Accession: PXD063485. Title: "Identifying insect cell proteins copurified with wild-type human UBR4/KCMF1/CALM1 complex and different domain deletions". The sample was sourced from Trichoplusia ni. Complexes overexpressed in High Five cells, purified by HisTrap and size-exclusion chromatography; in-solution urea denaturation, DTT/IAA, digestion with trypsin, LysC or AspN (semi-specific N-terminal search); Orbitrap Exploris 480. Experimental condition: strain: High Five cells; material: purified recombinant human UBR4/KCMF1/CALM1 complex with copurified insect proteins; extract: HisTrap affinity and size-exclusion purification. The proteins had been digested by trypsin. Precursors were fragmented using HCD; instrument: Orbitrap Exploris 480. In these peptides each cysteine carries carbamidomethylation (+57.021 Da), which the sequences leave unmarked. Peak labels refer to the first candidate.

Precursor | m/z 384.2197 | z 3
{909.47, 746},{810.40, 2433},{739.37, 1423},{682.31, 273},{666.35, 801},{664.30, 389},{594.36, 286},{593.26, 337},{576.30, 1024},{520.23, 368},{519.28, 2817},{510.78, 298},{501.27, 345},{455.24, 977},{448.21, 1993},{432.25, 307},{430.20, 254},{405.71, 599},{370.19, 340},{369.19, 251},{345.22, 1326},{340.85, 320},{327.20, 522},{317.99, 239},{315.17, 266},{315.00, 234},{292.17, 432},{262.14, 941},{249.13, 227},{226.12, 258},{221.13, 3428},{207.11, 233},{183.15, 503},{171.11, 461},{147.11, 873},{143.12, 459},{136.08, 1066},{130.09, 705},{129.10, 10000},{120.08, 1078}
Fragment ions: 129.10: y1-H2O, 130.09: y1-NH3, 136.08: imm(Y), 143.12: int(VA-CO), 147.11: y1, 171.11: int(VA), 262.14: y2, 292.17: int(YK), 315.17: int(KGE), 370.19: y6(2+), 405.71: y7(2+), 430.20: y4-H2O, 448.21: y4, 455.24: y8(2+), 510.78: y9-NH3(2+), 576.30: y5, 739.37: y6, 810.40: y7, 909.47: y8
Best hit: IKVAYKGEDK (confidence 99%)
PTMs: none; Monoisotopic mass: 1149.6394 Da; Bond coverage: 7 of 9; Precursor neutral mass: 1149.637 Da; Residues the ladder does not order: I1-K2, G7-E8